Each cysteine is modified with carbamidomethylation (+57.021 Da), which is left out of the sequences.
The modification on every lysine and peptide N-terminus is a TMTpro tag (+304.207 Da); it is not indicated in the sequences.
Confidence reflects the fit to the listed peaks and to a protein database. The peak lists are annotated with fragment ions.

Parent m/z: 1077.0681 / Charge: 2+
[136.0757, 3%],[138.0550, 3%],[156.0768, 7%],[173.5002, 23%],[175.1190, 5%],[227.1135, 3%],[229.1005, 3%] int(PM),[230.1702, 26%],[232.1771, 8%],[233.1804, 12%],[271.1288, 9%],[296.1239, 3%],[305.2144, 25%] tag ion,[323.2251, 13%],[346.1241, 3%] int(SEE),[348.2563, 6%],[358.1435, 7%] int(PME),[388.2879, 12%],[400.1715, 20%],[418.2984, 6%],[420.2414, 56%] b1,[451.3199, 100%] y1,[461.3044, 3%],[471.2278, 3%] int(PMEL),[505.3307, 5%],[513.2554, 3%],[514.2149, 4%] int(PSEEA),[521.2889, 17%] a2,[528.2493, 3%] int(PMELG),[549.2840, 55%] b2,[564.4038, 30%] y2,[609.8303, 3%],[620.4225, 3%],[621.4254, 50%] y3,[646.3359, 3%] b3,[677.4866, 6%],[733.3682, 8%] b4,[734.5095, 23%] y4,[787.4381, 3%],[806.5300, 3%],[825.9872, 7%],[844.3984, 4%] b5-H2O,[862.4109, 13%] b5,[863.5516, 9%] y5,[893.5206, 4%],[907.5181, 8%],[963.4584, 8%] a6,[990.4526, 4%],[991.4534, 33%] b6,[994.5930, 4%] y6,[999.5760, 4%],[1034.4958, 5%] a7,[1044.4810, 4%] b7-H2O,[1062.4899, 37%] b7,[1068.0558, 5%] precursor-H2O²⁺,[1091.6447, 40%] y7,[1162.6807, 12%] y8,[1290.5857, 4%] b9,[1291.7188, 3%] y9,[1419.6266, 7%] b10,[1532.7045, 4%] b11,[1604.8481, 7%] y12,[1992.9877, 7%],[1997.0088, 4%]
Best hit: DEPSEEAPMELGLK
Certainty: confident, 99%
Modifications: only the fixed ones
Calculated monoisotopic mass: 2152.1219 Da
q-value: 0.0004
From protein: Amyloid beta precursor protein binding family B member 1 (Apbb1, P46933)
Protein's organism: Rattus norvegicus
Neutral mass: 2152.122 Da

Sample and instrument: This one is from Rattus norvegicus. Experimental condition: material: whole brain. The proteins underwent trypsin digestion. Instrument and fragmentation method: Orbitrap Fusion, HCD.